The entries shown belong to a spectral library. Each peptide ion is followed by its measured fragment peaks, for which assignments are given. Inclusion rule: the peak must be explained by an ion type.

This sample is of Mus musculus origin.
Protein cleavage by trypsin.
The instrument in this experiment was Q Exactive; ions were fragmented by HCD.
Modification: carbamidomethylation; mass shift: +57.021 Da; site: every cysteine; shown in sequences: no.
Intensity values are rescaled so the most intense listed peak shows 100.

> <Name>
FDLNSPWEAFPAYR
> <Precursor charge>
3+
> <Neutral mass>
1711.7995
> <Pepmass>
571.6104
#mass abundance Annotation
120.081 100 imm. F
136.076 10 imm. Y
159.092 33 imm. W
169.099 4 PA internal
175.120 19 y1
201.125 8 DL-CO internal
202.083 10 NS internal
229.118 6 DL internal
253.639 16 y4^2
256.143 6 PW-CO internal
263.103 10 b2
284.139 13 PW internal
338.183 5 y2
409.220 11 y3
413.181 6 PWE internal
489.246 12 y4-NH3
506.273 96 y4
577.262 9 b5
653.342 26 y5
724.378 33 y6
853.417 13 y7
Confidence: 0.99

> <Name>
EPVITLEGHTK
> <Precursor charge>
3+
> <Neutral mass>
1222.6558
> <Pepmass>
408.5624
#mass abundance Annotation
86.097 100 imm. L/I
102.055 9 a1
110.072 17 imm. H
129.103 16 y1-H2O
130.087 10 y1-NH3
147.113 17 y1
169.134 6 PV-CO internal
185.165 22 VI-CO internal
187.144 35 IT-CO internal
195.089 3 GH internal
197.128 6 PV internal
209.092 24 b2-H2O
213.160 6 VI internal
215.139 15 IT internal
248.161 5 y2
324.130 3 EGH internal
342.687 3 y6^2
385.220 3 y3
393.211 8 y7^2
442.242 9 y4
449.754 3 y8^2
553.276 6 y5-H2O
571.283 17 y5
684.367 11 y6
785.415 15 y7
Confidence: 0.99

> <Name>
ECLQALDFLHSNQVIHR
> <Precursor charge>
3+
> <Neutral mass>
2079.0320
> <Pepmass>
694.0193
#mass abundance Annotation
175.119 83 y1
272.071 87 b2-H2O
290.081 62 b2
313.188 27 LQA internal
385.155 32 b3-H2O
425.262 29 y3
495.768 39 y8^2
683.359 40 y11^2
739.897 51 y12^2
775.416 100 y13^2
830.441 34 y14-H2O^2
830.940 78 y14-NH3^2
839.445 44 y14^2
853.468 67 y7
895.984 59 y15^2
990.523 62 y8
Confidence: 0.99